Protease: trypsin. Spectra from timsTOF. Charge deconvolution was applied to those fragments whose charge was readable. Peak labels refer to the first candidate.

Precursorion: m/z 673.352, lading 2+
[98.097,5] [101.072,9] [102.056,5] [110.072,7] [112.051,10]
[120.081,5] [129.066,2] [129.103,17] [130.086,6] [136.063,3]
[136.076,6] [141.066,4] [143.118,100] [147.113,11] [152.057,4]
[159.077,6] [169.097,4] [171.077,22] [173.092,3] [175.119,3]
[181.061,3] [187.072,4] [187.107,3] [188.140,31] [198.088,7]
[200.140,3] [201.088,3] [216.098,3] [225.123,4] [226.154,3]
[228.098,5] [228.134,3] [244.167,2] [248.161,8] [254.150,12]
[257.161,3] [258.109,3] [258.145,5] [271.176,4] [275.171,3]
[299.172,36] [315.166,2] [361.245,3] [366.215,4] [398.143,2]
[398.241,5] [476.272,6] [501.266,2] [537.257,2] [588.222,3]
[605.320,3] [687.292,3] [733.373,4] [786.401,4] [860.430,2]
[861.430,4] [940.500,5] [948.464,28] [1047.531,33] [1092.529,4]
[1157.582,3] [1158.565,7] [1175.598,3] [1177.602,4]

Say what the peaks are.
m/z 147.113: y1
m/z 248.161: y2
m/z 361.245: y3
m/z 476.272: y4
m/z 605.320: y5
m/z 733.373: y6
m/z 861.430: y7
m/z 948.464: y8
m/z 1047.531: y9
m/z 1175.598: y10
m/z 299.172: b2
m/z 398.241: b3
m/z 129.103: y1-H2O
m/z 130.086: y1-NH3
m/z 1157.582: y10-H2O
m/z 1158.565: y10-NH3
m/z 143.118: a1
m/z 271.176: a2
m/z 169.097: VS-H2O internal
m/z 187.107: VS internal
m/z 198.088: SQ-H2O internal
m/z 200.140: QV-CO internal
m/z 216.098: SQ internal
m/z 228.134: QV internal
m/z 258.109: QE internal
m/z 315.166: QVS internal
m/z 101.072: imm(Q)
m/z 102.056: imm(E)

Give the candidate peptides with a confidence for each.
{"[Carbamidomethyl]-LQVSQQEDITK": "fairly confident, 85%", "anything else": "doubtful, 15%"}

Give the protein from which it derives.
Inositol monophosphatase 1 (Impa1, O55023), residues 146 to 156.

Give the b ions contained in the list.
b2 and b3.